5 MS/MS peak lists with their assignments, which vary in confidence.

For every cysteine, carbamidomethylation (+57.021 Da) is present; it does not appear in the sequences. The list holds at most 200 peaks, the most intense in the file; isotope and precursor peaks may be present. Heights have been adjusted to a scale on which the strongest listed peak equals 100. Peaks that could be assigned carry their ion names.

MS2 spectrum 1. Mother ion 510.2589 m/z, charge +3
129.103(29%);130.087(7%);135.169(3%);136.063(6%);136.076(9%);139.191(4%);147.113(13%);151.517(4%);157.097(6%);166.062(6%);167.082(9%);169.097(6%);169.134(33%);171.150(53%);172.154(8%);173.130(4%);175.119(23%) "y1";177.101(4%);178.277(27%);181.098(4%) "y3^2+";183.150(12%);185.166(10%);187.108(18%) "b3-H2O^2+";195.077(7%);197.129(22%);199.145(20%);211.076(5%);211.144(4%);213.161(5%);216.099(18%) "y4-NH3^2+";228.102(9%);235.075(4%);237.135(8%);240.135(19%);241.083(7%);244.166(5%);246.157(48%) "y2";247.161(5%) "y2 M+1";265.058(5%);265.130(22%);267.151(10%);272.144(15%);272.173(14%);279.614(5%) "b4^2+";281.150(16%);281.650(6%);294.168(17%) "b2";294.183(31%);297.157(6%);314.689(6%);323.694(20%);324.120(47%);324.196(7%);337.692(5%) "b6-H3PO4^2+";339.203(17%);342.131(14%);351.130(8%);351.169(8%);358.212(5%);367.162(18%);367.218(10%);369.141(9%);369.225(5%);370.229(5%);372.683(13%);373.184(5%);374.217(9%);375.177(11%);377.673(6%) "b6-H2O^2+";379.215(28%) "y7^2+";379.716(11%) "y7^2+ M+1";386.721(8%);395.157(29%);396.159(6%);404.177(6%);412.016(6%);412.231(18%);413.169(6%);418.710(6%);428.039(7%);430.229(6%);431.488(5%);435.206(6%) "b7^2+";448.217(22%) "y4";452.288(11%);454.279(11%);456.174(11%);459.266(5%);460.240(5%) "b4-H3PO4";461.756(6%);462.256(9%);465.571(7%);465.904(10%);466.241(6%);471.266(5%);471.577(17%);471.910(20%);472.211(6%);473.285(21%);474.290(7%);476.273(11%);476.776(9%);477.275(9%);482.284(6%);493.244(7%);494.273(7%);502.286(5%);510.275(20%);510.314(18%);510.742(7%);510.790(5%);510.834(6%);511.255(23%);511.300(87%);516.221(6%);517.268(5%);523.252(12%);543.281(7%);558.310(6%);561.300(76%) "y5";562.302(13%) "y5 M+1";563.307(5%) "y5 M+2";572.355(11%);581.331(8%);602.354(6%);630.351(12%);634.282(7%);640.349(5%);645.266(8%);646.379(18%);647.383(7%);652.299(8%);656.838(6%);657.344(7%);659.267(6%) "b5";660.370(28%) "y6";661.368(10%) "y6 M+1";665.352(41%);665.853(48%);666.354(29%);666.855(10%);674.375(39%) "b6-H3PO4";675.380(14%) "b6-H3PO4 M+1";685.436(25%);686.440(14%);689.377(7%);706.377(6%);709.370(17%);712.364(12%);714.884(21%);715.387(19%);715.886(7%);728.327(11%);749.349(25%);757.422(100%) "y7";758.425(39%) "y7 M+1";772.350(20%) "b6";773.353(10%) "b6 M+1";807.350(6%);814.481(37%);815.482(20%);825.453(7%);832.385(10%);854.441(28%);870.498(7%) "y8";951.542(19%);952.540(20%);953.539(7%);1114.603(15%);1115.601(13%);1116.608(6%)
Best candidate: RHPS(ph)TLPVISDAR (75%); alternatively RHPST(ph)LPVISDAR (20%)

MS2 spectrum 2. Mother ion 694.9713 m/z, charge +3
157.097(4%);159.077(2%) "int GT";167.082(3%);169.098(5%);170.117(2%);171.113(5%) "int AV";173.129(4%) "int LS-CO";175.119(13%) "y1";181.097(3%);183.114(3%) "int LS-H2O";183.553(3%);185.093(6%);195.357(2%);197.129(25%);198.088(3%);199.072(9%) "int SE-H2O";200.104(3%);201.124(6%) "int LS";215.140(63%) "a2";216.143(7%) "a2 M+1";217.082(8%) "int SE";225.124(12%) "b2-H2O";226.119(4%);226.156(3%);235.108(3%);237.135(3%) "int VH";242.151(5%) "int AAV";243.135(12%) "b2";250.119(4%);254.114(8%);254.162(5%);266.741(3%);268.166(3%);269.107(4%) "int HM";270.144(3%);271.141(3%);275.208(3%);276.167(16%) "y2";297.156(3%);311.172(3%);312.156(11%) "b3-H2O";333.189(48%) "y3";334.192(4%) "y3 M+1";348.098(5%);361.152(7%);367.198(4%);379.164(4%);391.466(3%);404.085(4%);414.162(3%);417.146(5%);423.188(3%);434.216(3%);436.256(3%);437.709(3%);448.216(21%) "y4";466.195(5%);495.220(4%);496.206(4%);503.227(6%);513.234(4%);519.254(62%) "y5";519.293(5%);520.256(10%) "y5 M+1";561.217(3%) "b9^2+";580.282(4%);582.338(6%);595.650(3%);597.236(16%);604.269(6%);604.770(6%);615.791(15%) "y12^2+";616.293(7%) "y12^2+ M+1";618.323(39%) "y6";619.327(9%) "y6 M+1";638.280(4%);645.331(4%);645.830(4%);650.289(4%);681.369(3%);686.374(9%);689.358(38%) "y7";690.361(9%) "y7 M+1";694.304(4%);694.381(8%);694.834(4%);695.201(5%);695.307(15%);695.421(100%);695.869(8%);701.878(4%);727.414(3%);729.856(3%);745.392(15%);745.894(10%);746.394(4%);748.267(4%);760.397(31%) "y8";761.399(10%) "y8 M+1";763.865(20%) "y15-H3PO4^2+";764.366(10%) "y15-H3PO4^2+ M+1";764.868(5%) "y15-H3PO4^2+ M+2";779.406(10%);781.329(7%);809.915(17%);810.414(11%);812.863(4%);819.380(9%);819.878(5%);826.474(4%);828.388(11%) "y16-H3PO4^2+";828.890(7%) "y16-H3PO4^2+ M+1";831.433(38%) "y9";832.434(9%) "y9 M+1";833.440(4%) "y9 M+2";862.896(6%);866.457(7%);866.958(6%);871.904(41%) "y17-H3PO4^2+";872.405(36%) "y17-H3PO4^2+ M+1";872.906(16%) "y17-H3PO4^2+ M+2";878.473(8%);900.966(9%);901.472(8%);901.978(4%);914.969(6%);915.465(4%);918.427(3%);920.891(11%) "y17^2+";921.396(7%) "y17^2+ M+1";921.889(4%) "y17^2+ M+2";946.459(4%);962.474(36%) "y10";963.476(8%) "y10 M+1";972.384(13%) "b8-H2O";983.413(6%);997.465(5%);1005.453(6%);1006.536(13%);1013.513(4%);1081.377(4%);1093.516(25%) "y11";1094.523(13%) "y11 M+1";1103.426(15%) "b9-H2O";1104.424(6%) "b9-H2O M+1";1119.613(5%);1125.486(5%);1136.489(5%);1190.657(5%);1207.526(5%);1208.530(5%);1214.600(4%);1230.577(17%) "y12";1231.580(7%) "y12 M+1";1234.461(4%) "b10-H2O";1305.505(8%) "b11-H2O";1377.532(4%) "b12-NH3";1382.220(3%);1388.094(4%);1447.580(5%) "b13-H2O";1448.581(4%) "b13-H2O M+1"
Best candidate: ELSES(ph)QVHMMAAAVADGTR (99%)

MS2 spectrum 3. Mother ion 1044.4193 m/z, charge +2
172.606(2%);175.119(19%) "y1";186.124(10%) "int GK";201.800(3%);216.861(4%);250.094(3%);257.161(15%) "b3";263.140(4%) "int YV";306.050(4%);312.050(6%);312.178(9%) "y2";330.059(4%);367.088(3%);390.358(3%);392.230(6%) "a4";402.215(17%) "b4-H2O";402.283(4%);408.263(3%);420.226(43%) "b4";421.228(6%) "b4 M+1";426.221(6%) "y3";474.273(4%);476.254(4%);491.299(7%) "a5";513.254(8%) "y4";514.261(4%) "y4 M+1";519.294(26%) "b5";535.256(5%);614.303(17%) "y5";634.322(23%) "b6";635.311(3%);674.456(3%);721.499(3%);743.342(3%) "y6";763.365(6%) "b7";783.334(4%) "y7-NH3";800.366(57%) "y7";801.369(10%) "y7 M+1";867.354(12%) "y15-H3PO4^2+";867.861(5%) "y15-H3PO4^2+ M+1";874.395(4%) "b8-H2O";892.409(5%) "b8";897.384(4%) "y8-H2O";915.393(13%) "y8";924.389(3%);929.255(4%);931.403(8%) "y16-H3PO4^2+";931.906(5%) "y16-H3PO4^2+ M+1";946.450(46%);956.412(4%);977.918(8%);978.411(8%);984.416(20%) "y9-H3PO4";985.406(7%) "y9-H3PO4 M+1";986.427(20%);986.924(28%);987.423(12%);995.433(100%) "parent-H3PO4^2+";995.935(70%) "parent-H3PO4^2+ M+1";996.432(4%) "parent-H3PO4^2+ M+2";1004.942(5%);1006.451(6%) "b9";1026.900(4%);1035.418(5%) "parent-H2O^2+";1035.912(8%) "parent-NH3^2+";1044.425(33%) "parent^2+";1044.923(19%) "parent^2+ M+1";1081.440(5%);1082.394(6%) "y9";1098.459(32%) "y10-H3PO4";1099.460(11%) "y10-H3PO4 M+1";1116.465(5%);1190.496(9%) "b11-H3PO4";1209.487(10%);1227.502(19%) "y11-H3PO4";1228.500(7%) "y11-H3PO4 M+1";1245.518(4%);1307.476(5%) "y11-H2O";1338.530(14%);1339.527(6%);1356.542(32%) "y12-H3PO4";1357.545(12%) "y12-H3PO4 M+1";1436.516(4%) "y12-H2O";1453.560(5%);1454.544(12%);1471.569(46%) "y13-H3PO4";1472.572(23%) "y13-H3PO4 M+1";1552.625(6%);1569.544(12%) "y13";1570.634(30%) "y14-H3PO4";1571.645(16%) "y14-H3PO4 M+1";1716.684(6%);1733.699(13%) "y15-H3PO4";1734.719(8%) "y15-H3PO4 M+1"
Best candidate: AGKYVDEENS(ph)DGETSNHR (99%)

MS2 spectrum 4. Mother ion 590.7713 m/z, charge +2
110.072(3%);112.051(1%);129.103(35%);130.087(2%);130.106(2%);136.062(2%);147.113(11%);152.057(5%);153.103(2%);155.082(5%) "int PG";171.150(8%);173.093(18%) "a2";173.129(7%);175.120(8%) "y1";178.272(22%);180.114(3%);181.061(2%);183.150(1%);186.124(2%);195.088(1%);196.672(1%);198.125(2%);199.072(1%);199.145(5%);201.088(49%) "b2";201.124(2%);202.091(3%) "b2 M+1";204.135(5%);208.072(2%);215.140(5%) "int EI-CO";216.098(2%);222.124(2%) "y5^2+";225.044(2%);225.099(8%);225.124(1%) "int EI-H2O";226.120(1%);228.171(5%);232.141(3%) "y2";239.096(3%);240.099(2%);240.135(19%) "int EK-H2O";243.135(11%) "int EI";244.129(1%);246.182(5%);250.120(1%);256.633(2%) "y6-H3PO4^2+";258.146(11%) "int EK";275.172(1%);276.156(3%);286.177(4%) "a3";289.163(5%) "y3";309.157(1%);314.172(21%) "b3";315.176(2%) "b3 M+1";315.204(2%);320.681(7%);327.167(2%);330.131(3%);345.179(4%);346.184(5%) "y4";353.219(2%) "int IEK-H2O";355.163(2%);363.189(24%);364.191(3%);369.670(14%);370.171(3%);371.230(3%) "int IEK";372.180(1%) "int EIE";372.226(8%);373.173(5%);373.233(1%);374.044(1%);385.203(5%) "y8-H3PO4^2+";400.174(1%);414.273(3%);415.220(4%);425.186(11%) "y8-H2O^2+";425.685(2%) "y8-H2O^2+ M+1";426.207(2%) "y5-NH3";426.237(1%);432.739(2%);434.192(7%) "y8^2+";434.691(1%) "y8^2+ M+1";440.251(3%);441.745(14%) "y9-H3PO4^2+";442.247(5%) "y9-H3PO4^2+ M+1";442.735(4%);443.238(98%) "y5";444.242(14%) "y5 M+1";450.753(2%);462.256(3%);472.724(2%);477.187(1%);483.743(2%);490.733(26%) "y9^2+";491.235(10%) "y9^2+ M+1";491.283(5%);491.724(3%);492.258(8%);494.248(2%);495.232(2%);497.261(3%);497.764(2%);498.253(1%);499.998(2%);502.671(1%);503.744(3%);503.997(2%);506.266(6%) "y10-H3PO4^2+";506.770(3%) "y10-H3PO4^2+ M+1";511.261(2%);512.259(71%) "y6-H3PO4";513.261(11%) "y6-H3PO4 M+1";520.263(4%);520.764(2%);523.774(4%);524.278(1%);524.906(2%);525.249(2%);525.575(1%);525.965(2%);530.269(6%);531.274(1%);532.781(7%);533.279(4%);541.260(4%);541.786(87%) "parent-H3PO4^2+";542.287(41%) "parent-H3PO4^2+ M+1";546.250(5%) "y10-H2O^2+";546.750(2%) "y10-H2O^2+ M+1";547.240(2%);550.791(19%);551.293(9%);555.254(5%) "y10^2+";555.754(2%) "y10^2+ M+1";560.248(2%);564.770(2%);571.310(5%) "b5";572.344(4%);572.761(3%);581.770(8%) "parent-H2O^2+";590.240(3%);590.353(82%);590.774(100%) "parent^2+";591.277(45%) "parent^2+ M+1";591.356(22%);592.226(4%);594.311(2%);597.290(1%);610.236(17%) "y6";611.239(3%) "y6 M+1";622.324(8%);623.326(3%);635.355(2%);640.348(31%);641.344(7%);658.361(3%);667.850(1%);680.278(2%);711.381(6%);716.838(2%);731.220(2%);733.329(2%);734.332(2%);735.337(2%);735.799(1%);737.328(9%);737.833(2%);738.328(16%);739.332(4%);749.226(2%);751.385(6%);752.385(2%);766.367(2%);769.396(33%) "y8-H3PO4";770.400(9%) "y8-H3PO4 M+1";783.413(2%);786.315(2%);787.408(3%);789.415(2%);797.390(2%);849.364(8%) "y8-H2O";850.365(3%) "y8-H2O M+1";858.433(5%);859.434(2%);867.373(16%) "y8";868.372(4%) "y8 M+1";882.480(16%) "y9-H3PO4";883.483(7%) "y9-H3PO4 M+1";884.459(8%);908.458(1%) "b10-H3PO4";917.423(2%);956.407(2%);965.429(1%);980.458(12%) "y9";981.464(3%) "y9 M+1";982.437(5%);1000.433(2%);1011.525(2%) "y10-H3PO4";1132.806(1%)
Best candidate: AEIEKS(ph)PGGGR (99%)

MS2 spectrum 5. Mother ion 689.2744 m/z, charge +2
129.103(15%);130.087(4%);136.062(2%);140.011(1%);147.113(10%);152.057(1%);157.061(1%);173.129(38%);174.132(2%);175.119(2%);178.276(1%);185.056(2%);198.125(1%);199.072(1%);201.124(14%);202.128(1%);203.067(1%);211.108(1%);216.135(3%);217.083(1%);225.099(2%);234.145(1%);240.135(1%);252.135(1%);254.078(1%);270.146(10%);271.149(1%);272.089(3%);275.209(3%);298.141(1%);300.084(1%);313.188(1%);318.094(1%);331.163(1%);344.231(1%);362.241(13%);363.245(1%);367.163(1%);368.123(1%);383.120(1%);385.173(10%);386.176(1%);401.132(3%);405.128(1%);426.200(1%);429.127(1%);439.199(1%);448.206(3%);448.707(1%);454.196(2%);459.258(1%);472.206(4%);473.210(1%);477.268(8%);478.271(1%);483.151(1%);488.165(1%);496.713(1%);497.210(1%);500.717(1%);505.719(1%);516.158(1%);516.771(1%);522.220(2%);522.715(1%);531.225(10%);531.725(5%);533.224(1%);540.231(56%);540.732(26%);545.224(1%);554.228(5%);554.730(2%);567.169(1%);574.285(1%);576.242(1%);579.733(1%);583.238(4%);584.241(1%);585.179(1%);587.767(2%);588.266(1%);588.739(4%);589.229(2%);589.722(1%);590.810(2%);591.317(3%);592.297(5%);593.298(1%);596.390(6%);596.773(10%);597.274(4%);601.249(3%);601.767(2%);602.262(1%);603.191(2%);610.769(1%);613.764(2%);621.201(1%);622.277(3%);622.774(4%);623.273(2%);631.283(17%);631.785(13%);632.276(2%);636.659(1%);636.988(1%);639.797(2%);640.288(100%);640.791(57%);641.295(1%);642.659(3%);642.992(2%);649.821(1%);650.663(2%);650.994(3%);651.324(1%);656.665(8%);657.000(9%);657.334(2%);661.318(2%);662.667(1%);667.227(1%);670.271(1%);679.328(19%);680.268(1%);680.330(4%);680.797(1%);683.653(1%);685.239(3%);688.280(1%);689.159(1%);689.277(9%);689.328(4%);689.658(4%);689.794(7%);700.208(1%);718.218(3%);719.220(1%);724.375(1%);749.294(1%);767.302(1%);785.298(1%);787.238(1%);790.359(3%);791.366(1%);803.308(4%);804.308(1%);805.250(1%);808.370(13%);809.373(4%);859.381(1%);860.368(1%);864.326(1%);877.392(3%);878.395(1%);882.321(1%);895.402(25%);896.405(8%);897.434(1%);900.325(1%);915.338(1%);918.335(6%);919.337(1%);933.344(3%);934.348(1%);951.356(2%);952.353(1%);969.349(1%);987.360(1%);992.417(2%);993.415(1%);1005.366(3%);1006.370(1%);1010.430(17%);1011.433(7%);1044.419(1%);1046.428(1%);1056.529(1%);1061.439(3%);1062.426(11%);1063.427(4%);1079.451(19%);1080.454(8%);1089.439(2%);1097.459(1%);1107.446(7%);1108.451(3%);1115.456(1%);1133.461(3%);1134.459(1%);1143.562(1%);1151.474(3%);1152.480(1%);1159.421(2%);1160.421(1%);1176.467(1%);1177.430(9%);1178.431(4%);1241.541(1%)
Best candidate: unidentified

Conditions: The study covers Saccharomyces cerevisiae and Homo sapiens. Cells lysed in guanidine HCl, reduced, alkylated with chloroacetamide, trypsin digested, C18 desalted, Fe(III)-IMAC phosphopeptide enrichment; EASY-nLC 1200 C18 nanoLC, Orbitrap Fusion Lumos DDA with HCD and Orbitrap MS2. Instrument = Orbitrap Fusion Lumos.